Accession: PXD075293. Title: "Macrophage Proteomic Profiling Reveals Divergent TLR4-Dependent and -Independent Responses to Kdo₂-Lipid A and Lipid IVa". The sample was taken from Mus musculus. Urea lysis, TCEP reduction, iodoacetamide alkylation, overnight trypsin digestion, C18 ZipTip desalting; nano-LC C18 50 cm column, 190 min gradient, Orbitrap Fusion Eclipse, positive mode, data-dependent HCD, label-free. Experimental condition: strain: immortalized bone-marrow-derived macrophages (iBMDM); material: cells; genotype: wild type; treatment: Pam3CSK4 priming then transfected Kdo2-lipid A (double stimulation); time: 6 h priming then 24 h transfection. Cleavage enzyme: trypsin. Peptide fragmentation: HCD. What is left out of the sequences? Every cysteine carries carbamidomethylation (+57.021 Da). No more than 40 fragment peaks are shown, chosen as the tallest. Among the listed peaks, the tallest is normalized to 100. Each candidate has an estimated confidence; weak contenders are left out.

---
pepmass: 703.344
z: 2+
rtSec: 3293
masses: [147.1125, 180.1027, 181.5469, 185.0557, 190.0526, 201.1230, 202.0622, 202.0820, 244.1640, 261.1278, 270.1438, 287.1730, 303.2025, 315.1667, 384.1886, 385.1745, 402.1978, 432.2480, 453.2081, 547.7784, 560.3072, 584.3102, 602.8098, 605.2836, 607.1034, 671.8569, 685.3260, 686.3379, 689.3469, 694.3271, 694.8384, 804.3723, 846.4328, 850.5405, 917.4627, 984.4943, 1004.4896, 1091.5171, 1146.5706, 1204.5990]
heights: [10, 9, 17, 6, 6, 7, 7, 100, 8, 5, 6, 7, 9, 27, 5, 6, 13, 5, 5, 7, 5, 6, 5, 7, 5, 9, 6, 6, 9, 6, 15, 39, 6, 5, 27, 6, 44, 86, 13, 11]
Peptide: SNISSLDEQEGVK, confident
PTMs: none
Labelled peaks:
147.1125  y1
303.2025  y3
432.2480  y4
560.3072  y5
689.3469  y6
804.3723  y7
917.4627  y8
1004.4896  y9
1091.5171  y10
1204.5990  y11
602.8098  y11++
202.0820  b2
315.1667  b3
402.1978  b4
185.0557  b2-NH3
384.1886  b4-H2O
385.1745  b4-NH3
584.3102  b6-H2O
287.1730  a3
694.8384  precursor-NH3++
201.1230  internal IS